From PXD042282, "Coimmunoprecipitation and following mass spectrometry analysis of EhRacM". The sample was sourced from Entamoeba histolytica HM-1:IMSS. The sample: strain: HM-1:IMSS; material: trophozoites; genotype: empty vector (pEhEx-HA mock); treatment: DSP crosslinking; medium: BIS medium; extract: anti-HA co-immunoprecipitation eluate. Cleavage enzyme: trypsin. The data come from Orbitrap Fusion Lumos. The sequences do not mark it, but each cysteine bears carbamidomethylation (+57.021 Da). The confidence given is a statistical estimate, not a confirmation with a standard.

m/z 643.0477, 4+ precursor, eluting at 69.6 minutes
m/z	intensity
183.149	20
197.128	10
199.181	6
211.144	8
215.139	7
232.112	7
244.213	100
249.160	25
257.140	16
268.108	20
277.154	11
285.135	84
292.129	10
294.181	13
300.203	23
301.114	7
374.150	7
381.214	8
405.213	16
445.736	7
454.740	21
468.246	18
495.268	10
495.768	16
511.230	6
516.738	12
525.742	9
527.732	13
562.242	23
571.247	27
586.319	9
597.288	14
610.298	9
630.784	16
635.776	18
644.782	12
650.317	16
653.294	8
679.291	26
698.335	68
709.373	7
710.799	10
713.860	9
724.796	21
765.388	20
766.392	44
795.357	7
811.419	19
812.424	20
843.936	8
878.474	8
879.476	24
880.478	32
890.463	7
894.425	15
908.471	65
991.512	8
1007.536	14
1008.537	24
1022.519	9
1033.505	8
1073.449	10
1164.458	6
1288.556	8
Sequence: FHPEHFVCSFCVNPLTESSFK, 99%
Mods: only the fixed ones; Theoretical neutral mass: 2568.1566 Da; Share of listed intensity explained: 51%; Cleavages seen: 16 of 20; Organism: Entamoeba histolytica; Measured neutral mass: 2568.162 Da; Residues whose order the peaks leave open: F1-H2, P3-E4, H5-F6, F20-K21
Ion assignments:
183.149	20	int PL-CO
197.128	10	int LT-H2O
199.181	6	?
211.144	8	int PL
215.139	7	int LT
232.112	7	?
244.213	100	?
249.160	25	?
257.140	16	a2
268.108	20	?
277.154	11	y2-NH3
285.135	84	b2
292.129	10	?
294.181	13	y2
300.203	23	?
301.114	7	?
374.150	7	int CVN
381.214	8	y3
405.213	16	?
445.736	7	y8-H2O^2+
454.740	21	y8^2+
468.246	18	y4
495.268	10	?
495.768	16	?
511.230	6	b4
516.738	12	?
525.742	9	?
527.732	13	b8^2+
562.242	23	b9-H2O^2+
571.247	27	b9^2+
586.319	9	?
597.288	14	y5
610.298	9	int PEHFV
630.784	16	?
635.776	18	b10-H2O^2+
644.782	12	b10^2+
650.317	16	?
653.294	8	?
679.291	26	?
698.335	68	y6
709.373	7	?
710.799	10	?
713.860	9	?
724.796	21	b11^2+
765.388	20	?
766.392	44	?
795.357	7	b6
811.419	19	y7
812.424	20	y7 13C
843.936	8	?
878.474	8	?
879.476	24	?
880.478	32	?
890.463	7	y8-H2O
894.425	15	b7
908.471	65	y8
991.512	8	?
1007.536	14	?
1008.537	24	?
1022.519	9	y9
1033.505	8	?
1073.449	10	?
1164.458	6	?
1288.556	8	b10